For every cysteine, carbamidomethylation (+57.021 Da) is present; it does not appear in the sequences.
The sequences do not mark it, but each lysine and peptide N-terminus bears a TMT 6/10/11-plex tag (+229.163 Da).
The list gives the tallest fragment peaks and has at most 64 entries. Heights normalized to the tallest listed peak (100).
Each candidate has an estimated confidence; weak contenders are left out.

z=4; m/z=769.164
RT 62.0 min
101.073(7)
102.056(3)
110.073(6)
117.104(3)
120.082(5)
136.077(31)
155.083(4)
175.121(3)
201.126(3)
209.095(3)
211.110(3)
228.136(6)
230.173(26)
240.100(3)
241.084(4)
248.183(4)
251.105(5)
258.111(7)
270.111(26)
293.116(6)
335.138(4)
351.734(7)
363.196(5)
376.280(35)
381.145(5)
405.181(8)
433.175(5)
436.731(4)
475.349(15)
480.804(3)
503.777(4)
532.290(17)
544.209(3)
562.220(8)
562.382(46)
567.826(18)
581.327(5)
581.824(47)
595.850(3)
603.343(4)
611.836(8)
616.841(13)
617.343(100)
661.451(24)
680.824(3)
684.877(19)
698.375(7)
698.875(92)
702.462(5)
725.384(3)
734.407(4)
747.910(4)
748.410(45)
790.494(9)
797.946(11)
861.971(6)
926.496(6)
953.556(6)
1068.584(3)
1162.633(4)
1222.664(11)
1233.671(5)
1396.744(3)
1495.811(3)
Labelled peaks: y1 = 376.280; y2 = 475.349; y3 = 562.382; y4 = 661.451; y5 = 790.494; y6 = 953.556; y7 = 1068.584; y9 = 1222.664; y9 2+ = 611.836; b2 = 702.462; b2 2+ = 351.734; b5 2+ = 503.777; b6 2+ = 532.290; b7 = 1162.633; b7 2+ = 581.824; b8 = 1233.671; b8 2+ = 617.343; b9 = 1396.744; b9 2+ = 698.875; b10 = 1495.811; b10 2+ = 748.410; b11 2+ = 797.946; b12 2+ = 861.971; b13 2+ = 926.496; int PG = 155.083; int VQ = 228.136; int QE-H2O = 240.100; int QE = 258.111; int PGD = 270.111; int YE = 293.116; int PGDY = 433.175; int PGDYE = 562.220; imm(Q) = 101.073; imm(E) = 102.056; imm(Y) = 136.077; tag ion = 230.173
Candidate: KDGSCGVAYVVQEPGDYEVSVK - 99%
Modified residues: only the fixed ones
Chemical formula: C127[13C]12H220N29[15N]3O43S
Explained intensity: 81%
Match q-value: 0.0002
Measured neutral mass: 3072.627 Da

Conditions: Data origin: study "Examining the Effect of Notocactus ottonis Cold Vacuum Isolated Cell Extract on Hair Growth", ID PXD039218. Digestion of the proteins employed trypsin. Fragmentation was carried out by HCD, with Q Exactive as the instrument.